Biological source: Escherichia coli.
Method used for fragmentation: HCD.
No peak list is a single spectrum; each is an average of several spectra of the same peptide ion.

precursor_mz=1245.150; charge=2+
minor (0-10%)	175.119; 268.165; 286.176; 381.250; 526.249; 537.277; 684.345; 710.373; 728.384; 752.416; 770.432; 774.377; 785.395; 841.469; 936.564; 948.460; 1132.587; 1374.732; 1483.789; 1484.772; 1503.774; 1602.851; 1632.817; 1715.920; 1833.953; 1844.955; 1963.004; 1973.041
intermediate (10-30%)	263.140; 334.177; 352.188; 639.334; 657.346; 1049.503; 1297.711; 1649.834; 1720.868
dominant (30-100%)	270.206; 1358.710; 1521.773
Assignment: AFVQAGAEIVEGN(deam)SVWQSEIILK
Confidence: highly likely
Mods: deamidation on N13
Elemental formula: C113H177N27O36
Monoisotopic mass: 2488.2850 Da
Bonds covered: 6 of 22
Source protein: NAD(P) transhydrogenase subunit alpha (pntA, P07001)
Position in protein: 49-71
Ion assignments:
y13 2+ 752.42
b8 774.38
y12 1374.73
y13 1503.77
y14 1602.85
y15 1715.92
y16 1844.96
y18 1973.04